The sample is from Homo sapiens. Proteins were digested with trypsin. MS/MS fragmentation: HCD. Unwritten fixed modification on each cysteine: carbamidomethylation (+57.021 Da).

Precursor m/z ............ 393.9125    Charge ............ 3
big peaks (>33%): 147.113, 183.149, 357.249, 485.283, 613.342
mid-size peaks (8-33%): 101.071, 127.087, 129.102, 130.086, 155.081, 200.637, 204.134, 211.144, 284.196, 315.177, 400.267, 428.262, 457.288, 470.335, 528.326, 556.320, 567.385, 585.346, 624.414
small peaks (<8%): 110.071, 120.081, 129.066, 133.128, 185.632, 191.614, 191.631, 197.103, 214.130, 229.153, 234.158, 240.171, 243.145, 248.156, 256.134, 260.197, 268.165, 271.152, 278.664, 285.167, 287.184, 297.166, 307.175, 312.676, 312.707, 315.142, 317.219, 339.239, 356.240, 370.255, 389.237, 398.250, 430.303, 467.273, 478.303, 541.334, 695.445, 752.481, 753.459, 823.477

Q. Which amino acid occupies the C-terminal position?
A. Residue: lysine (K).

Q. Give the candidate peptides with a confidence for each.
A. RGTIGAGPIPIK, 0.99

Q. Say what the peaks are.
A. 357.249: y3, 485.283: b5, 183.149: internal PI-CO, 147.113: y1, 613.342: b7, 315.177: b3, 211.144: internal PI, 624.414: y6, 528.326: a6, 400.267: a4, 155.081: internal GP, 284.196: y5++, 567.385: y5, 428.262: b4, 556.320: b6, 130.086: y1-NH3, 129.102: y1-H2O, 127.087: internal GP-CO, 470.335: y4, 101.071: internal GA-CO, 457.288: a5, 585.346: a7, 260.197: y2, 287.184: a3, 129.066: internal GA, 695.445: y7, 214.130: b2, 339.239: y3-H2O, 297.166: b3-H2O, 312.707: y6++, 307.175: b7++, 268.165: internal GPI, 197.103: b2-NH3, 278.664: b6++, 243.145: b5++, 823.477: b9, 467.273: b5-H2O

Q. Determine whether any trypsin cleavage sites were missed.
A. 1: after R1.